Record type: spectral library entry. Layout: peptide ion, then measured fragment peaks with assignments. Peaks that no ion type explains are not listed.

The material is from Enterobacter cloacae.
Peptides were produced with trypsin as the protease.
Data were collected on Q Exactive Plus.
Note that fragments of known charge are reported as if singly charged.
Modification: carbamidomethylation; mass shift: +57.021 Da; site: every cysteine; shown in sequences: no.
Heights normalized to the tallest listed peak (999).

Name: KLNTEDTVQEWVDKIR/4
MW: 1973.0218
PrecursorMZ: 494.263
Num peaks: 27
159.092 208 Imm-W
173.129 95 int(TV-CO)
175.119 190 y1
201.124 53 int(TV)
228.135 72 int(LN)
240.097 81 int(QE-H2O)
258.107 77 int(QE)
288.204 85 y2
339.204 43 b3-NH3
416.299 313 y3
439.265 121 b4-H2O
457.279 92 b4
528.287 370 y8-H2O(2+)
531.326 439 y4
630.395 324 y5
683.341 69 b6-H2O
701.346 221 b6
784.380 213 b7-H2O
802.398 230 b7
816.475 624 y6
927.509 138 y7-H2O
945.517 355 y7
987.525 248 parent(2+)
1056.555 999 y8-NH3
1073.579 383 y8
1273.695 53 y10
1388.723 122 y11
ID confidence: 0.99

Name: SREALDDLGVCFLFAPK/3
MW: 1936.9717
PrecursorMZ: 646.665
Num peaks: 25
147.113 83 y1
157.098 61 int(GV)
226.156 56 y2-H2O
244.166 353 y2
280.112 84 int(CF-CO)
308.107 89 int(CF)
315.204 209 y3
421.192 136 int(CFL)
444.221 58 b4
462.274 165 y4
557.307 71 b5
568.260 44 int(CFLF)
575.359 139 y5
672.333 172 b6
722.427 247 y6
769.349 45 b7-H2O
787.360 999 b7
882.455 679 y7
900.444 133 b8
929.471 59 a9
939.457 50 b9-H2O
957.467 829 b9
1028.537 111 a10
1038.544 249 y9
1056.534 168 b10
ID confidence: 0.99

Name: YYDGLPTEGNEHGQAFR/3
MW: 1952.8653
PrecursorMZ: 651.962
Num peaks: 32
136.076 444 Imm-Y
171.113 29 int(GL)
175.119 35 y1
181.097 20 int(PT-H2O)
199.108 23 int(PT)
279.099 20 int(YD)
286.140 62 int(DGL)
299.139 296 a2
310.140 28 int(PTE-H2O)
322.187 22 y2
327.134 31 b2
328.151 19 int(PTE)
336.120 75 int(YDG)
393.225 29 y3
442.162 31 b3
449.203 32 int(YDGL)
499.179 22 b4
521.288 18 y4
578.306 125 y5
715.365 123 y6
844.409 48 y7
958.451 38 y8
1015.472 198 y9
1126.500 51 y10-H2O
1144.514 182 y10
1227.549 40 y11-H2O
1245.564 196 y11
1324.597 178 y12-H2O
1342.616 999 y12
1455.700 23 y13
1512.716 26 y14
1627.745 51 y15
ID confidence: 0.99

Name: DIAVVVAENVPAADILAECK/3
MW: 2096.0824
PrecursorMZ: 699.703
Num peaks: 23
169.098 57 int(PA)
201.124 281 a2
229.119 195 b2
240.135 42 int(PAA)
270.182 48 int(AVV)
300.156 311 b3
307.145 86 y2
315.132 59 int(AEN)
355.162 103 int(PAAD)
399.225 205 b4
414.198 72 int(VAEN)
468.250 79 int(PAADI)
498.295 143 b5
507.225 117 y4
597.365 66 b6
620.310 135 y5
733.396 80 y6
797.444 44 b8
848.422 93 y7
919.459 142 y8
990.493 116 y9
1010.553 60 b10
1087.549 999 y10
ID confidence: 0.99

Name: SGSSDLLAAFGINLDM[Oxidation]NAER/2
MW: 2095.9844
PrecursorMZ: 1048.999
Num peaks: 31
175.119 199 y1
416.142 284 b5-H2O
434.153 220 b5
519.241 98 a6
529.227 312 b6-H2O
547.237 254 b6
572.280 145 y5-CH4SO
632.328 97 a7
636.279 205 y5
642.312 285 b7-H2O
660.322 195 b7
687.312 83 y6-CH4SO
713.348 219 b8-H2O
731.359 185 b8
751.306 136 y6
784.387 115 b9-H2O
802.398 184 b9
864.387 93 y7
914.435 245 y8-CH4SO
978.433 436 y8
1084.541 596 y10-CH4SO
1091.521 151 y9
1148.539 918 y10
1231.610 683 y11-CH4SO
1295.609 879 y11
1302.647 646 y12-CH4SO
1366.646 915 y12
1373.684 739 y13-CH4SO
1437.681 999 y13
1486.765 298 y14-CH4SO
1550.765 336 y14
ID confidence: 0.99